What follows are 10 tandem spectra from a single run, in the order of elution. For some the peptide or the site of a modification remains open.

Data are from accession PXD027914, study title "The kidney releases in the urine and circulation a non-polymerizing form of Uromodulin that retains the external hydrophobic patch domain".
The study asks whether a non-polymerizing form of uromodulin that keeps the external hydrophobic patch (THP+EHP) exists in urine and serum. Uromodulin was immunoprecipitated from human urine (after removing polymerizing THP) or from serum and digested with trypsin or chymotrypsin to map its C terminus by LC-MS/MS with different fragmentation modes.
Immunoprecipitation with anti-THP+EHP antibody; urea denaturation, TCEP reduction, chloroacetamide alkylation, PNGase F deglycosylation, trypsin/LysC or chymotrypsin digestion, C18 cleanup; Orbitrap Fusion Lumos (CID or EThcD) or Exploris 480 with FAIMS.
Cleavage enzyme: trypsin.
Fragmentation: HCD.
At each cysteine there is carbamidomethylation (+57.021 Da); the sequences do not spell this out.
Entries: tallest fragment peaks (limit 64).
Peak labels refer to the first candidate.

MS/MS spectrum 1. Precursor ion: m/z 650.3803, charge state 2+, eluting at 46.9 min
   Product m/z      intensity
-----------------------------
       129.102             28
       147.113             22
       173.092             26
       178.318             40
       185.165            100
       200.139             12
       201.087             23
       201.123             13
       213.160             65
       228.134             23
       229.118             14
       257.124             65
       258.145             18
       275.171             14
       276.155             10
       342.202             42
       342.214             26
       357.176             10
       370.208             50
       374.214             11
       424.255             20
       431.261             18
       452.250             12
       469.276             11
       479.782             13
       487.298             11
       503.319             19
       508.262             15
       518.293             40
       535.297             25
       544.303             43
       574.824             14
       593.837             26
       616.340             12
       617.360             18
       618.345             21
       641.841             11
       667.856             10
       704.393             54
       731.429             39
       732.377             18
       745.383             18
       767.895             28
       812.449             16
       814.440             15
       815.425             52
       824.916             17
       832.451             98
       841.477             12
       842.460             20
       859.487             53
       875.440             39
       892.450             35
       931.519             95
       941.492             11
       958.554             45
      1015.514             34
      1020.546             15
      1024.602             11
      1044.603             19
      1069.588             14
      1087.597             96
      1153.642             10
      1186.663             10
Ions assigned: 147.113 y1, 276.155 y2, 503.319 y4, 618.345 y5, 731.429 y6, 859.487 y7, 958.554 y8, 479.782 y8²⁺, 1087.597 y9, 544.303 y9²⁺, 1186.663 y10, 593.837 y10²⁺, 213.160 b2, 342.202 b3, 1024.602 b9, 1153.642 b10, 129.102 y1-H2O, 258.145 y2-H2O, 841.477 y7-H2O, 842.460 y7-NH3, 1069.588 y9-H2O, 535.297 y9-H2O²⁺, 185.165 a2, 357.176 internal-EVQ
First choice: LVEVQLDKVEK
Assignment confidence: confident
Lower-ranked matches: n/a
Theoretical neutral mass: 1298.7446 Da

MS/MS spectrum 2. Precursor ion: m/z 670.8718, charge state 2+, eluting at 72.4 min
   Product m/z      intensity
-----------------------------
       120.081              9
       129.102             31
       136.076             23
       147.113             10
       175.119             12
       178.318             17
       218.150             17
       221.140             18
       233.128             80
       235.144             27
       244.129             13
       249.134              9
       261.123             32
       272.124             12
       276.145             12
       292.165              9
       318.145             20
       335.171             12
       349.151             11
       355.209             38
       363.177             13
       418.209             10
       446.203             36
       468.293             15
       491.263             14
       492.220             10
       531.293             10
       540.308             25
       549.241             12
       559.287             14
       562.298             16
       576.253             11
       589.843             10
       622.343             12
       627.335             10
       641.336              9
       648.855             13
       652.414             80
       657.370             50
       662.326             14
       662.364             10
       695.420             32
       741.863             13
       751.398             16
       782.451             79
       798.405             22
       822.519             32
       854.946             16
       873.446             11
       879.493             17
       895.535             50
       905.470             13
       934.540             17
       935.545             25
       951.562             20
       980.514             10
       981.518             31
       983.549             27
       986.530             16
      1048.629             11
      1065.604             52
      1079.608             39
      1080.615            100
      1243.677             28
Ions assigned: 147.113 y1, 218.150 y2, 355.209 y3, 468.293 y4, 695.420 y7, 782.451 y8, 895.535 y9, 1080.615 y11, 1243.677 y12, 622.343 y12²⁺, 261.123 b2, 318.145 b3, 446.203 b4, 559.287 b5, 873.446 b9, 986.530 b10, 562.298 b11²⁺, 129.102 y1-H2O, 233.128 a2, 418.209 a4, 531.293 a5, 349.151 internal-YGQ, 136.076 immonium Y
First choice: PYGQLSGGIIHAK
Assignment confidence: confident
Lower-ranked matches: n/a
Theoretical neutral mass: 1339.7248 Da

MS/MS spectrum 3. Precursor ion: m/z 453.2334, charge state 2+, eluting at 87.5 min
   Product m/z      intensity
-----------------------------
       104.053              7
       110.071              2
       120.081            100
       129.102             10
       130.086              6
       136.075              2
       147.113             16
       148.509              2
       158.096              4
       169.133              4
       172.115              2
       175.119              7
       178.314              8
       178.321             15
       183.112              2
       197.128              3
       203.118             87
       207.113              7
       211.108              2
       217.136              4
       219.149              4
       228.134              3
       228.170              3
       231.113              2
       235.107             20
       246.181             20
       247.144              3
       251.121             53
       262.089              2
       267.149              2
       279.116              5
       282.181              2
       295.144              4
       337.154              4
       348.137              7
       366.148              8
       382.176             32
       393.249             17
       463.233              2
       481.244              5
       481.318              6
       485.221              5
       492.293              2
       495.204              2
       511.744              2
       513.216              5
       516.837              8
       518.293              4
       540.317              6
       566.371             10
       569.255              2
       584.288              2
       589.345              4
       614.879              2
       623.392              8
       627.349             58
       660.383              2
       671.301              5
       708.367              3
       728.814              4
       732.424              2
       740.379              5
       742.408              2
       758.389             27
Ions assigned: 147.113 y1, 246.181 y2, 393.249 y3, 540.317 y4, 627.349 y5, 758.389 y6, 279.116 b2, 366.148 b3, 513.216 b4, 129.102 y1-H2O, 130.086 y1-NH3, 228.170 y2-H2O, 740.379 y6-H2O, 348.137 b3-H2O, 495.204 b4-H2O, 251.121 a2, 485.221 a4, 207.113 internal-SF-CO, 219.149 internal-FV-CO, 235.107 internal-SF, 247.144 internal-FV, 267.149 internal-FF-CO, 295.144 internal-FF, 382.176 internal-SFF, 481.244 internal-SFFV, 104.053 immonium M, 120.081 immonium F
First choice: FMSFFVK
Assignment confidence: confident
Lower-ranked matches: n/a
Theoretical neutral mass: 904.4517 Da

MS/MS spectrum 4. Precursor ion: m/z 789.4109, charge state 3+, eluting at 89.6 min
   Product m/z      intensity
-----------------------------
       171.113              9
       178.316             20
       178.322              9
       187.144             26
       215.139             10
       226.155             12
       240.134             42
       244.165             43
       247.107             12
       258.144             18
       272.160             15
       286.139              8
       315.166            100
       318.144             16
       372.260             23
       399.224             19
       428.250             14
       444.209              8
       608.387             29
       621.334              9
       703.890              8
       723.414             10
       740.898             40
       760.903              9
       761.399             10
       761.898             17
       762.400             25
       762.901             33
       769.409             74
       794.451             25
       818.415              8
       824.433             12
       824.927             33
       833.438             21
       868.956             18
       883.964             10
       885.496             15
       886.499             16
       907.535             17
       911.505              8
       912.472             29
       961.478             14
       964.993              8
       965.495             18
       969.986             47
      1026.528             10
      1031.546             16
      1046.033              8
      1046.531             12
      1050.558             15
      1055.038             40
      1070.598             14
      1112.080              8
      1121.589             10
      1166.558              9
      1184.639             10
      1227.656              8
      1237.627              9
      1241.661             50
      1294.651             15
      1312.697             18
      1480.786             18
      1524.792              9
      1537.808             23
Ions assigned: 244.165 y2, 372.260 y3, 608.387 y5, 723.414 y6, 794.451 y7, 907.535 y8, 1070.598 y9, 1184.639 y10, 1241.661 y11, 621.334 y11²⁺, 1312.697 y12, 1480.786 y14, 740.898 y14²⁺, 1537.808 y15, 769.409 y15²⁺, 833.438 y16²⁺, 868.956 y17²⁺, 912.472 y18²⁺, 969.986 y19²⁺, 1026.528 y20²⁺, 1055.038 y21²⁺, 258.144 b2, 315.166 b3, 428.250 b4, 226.155 y2-H2O, 760.903 y15-NH3²⁺, 824.433 y16-H2O²⁺, 824.927 y16-NH3²⁺, 961.478 y19-NH3²⁺, 1046.033 y21-H2O²⁺, 1046.531 y21-NH3²⁺, 240.134 b2-H2O, 171.113 internal-IG, 286.139 internal-GLD, 399.224 internal-IGLD, 761.399 y15-NH3²⁺+i, 761.898 y15-NH3²⁺+2i, 762.400 y15-NH3²⁺+3i
First choice: (+43.01)-TIGLDSAQGPAAGNYIADHVKPK
Assignment confidence: probable
Lower-ranked matches: n/a
Theoretical neutral mass: 2365.2026 Da

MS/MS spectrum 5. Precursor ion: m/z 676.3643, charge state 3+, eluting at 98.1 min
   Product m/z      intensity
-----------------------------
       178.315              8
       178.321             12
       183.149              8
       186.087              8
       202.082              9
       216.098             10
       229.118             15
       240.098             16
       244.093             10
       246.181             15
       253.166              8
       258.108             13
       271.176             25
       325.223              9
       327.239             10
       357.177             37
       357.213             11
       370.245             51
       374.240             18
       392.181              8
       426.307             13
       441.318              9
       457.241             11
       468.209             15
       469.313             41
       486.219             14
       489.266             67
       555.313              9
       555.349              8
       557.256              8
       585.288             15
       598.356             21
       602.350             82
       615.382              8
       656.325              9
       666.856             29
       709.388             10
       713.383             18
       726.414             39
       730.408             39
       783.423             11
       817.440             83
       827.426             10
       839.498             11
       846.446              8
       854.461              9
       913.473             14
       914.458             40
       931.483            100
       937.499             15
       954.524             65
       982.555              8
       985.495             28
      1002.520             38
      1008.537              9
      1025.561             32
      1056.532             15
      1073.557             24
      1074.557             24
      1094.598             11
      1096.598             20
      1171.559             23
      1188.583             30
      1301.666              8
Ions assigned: 246.181 y2, 374.240 y3, 489.266 y4, 602.350 y5, 730.408 y6, 817.440 y7, 931.483 y8, 1002.520 y9, 1073.557 y10, 1188.583 y11, 1301.666 y12, 271.176 b2, 370.245 b3, 469.313 b4, 598.356 b5, 726.414 b6, 839.498 b7, 954.524 b8, 1025.561 b9, 1096.598 b10, 827.426 b15²⁺, 357.213 y3-NH3, 913.473 y8-H2O, 914.458 y8-NH3, 457.241 y8-H2O²⁺, 985.495 y9-NH3, 1056.532 y10-NH3, 1171.559 y11-NH3, 253.166 b2-H2O, 709.388 b6-NH3, 937.499 b8-NH3, 1008.537 b9-NH3, 441.318 a4, 186.087 internal-AN, 202.082 internal-NS, 216.098 internal-SQ, 229.118 internal-VE, 240.098 internal-EQ-H2O, 244.093 internal-DQ, 258.108 internal-EQ, 357.177 internal-VEQ, 486.219 internal-EQLD, 1074.557 y10+i
First choice: (+43.01)-KVVVEQLDAANSQIDQVK
Assignment confidence: probable
Lower-ranked matches: n/a
Theoretical neutral mass: 2026.0695 Da

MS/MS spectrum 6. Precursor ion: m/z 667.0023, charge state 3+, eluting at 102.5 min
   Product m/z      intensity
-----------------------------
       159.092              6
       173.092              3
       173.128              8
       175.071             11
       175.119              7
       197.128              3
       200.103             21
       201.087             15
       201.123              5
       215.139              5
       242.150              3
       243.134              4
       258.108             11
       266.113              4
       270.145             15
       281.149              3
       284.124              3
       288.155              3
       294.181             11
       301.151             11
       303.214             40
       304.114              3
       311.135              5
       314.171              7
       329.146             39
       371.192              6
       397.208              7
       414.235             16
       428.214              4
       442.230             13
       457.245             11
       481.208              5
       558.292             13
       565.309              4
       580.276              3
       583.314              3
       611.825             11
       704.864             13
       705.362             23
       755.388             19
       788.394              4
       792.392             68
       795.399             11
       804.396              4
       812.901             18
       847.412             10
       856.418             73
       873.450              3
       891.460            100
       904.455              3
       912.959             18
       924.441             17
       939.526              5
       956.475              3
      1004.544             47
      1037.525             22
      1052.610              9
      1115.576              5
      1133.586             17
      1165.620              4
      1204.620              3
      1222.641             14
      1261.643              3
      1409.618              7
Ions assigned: 175.119 y1, 303.214 y2, 565.309 y4, 795.399 y6, 924.441 y7, 1037.525 y8, 1165.620 y9, 583.314 y9²⁺, 1222.641 y10, 611.825 y10²⁺, 704.864 y11²⁺, 755.388 y12²⁺, 812.901 y13²⁺, 856.418 y14²⁺, 912.959 y15²⁺, 956.475 y16²⁺, 175.071 b2, 288.155 b3, 804.396 y13-NH3²⁺, 847.412 y14-H2O²⁺, 270.145 b3-H2O, 304.114 internal-SDT, 159.092 immonium W
First choice: SSISDTWGKLEETFDKR
Assignment confidence: probable
Lower-ranked matches: n/a
Theoretical neutral mass: 1997.9694 Da

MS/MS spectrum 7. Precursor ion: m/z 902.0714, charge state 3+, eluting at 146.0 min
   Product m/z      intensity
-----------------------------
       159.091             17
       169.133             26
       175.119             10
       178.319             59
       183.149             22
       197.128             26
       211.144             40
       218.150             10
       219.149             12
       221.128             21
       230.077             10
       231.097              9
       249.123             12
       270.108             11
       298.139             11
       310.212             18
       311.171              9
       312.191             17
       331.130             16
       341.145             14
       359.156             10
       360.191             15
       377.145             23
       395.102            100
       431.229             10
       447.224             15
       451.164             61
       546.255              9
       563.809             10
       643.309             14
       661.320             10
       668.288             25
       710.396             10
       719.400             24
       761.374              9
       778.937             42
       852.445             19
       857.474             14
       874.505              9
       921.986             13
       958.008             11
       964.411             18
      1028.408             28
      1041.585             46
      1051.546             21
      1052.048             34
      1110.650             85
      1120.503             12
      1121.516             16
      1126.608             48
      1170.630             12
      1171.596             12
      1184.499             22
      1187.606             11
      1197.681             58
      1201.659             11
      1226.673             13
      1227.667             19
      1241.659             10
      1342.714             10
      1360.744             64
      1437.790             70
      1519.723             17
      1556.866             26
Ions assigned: 175.119 y1, 1028.408 y8, 1184.499 y10, 230.077 b2, 377.145 b3, 964.411 y8-CH4SO, 1120.503 y10-CH4SO, 159.091 immonium W, 1121.516 y10-CH4SO+i
First choice: NDFVNPVFSDPTWGVSDQDM(+15.99)FNR with an M+1 precursor
Assignment confidence: possible
Lower-ranked matches: n/a

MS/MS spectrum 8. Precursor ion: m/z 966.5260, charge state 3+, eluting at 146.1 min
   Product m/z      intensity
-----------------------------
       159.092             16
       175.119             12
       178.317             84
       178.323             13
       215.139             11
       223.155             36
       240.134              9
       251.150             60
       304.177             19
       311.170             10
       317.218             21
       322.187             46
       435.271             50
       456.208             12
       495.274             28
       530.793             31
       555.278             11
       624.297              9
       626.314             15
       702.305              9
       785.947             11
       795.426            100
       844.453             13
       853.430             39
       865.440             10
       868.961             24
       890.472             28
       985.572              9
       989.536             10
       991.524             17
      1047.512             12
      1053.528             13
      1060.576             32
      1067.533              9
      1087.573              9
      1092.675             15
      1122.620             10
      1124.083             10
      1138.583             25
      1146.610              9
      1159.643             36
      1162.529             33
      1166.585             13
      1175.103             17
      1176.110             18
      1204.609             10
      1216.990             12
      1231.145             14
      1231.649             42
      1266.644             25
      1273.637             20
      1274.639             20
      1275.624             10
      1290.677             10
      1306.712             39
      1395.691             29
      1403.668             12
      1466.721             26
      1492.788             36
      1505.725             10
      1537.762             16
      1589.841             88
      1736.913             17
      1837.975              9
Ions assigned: 317.218 y3, 985.572 y9, 1122.620 y10, 1492.788 y13, 1589.841 y14, 795.426 y14²⁺, 1736.913 y15, 868.961 y15²⁺, 1231.145 y23²⁺, 251.150 b2, 322.187 b3, 435.271 b4, 890.472 b9, 989.536 b10, 495.274 b10²⁺, 1060.576 b11, 530.793 b11²⁺, 1159.643 b12, 1306.712 b13, 304.177 b3-H2O, 223.155 a2, 456.208 internal-PSGVD, 555.278 internal-PSGVDV, 1231.649 y23²⁺+i
First choice: HLALPSGVDVAVFPPCLHINQVVDGLK with an M+2 precursor
Assignment confidence: probable
Lower-ranked matches: n/a
Theoretical neutral mass: 2894.5477 Da

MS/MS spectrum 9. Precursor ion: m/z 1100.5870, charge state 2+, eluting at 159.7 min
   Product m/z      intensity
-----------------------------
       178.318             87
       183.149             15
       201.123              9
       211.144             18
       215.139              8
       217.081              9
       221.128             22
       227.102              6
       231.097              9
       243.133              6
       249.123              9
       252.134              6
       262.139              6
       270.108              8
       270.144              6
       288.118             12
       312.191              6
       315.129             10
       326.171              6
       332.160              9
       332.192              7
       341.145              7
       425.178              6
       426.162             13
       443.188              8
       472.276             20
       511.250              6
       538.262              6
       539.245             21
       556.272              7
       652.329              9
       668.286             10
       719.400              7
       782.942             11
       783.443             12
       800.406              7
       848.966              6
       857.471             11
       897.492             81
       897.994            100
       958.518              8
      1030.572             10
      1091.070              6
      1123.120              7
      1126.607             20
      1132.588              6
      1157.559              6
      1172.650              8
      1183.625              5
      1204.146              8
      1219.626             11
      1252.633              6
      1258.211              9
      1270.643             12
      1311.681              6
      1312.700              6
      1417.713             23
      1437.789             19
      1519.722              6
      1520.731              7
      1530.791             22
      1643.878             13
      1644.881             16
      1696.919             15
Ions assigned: 332.192 y4, 800.406 y8, 1157.559 y11, 1270.643 y12, 1417.713 y13, 1530.791 y14, 1643.878 y15, 315.129 b3, 443.188 b4, 556.272 b5, 1252.633 y12-H2O, 425.178 b4-H2O, 426.162 b4-NH3, 538.262 b5-H2O, 539.245 b5-NH3, 652.329 b6-NH3, 1091.070 precursor-H2O²⁺, 1644.881 y15+i
First choice: QEGQIILFIDELHTMVGAGK with an M+1 precursor
Assignment confidence: probable
Lower-ranked matches: n/a
Theoretical neutral mass: 2198.1405 Da

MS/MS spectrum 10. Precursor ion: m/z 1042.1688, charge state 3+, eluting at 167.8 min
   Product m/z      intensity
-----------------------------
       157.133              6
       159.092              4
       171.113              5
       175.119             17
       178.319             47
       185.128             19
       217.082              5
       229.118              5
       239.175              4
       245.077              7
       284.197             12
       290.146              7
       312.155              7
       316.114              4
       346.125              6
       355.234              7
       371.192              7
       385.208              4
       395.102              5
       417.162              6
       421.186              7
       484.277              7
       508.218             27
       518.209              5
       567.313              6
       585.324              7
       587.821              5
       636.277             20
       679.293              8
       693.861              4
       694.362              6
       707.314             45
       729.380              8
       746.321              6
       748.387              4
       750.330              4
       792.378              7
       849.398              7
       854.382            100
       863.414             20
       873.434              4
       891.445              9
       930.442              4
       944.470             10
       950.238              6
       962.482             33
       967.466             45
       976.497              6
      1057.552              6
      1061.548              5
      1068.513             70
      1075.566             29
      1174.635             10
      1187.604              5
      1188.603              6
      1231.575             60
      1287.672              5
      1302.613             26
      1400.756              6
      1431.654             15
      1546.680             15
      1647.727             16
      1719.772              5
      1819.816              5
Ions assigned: 175.119 y1, 290.146 y2, 421.186 y3, 508.218 y4, 636.277 y5, 707.314 y6, 854.382 y7, 967.466 y8, 1068.513 y9, 1231.575 y10, 1302.613 y11, 1431.654 y12, 1546.680 y13, 1647.727 y14, 1819.816 y16, 185.128 b2, 284.197 b3, 355.234 b4, 484.277 b5, 585.324 b6, 748.387 b7, 863.414 b8, 962.482 b9, 1075.566 b10, 1174.635 b11, 567.313 b6-H2O, 944.470 b9-H2O, 1057.552 b10-H2O, 157.133 a2, 171.113 internal-AV, 217.082 internal-TD, 229.118 internal-VE, 245.077 internal-DE, 316.114 internal-DEA, 346.125 internal-TDE, 371.192 internal-AVAE, 417.162 internal-ATDE
First choice: IAVAETYDVIVETATDEAYTIFAQSMDR with an M+2 precursor
Assignment confidence: confident
Lower-ranked matches: n/a
Theoretical neutral mass: 3121.4802 Da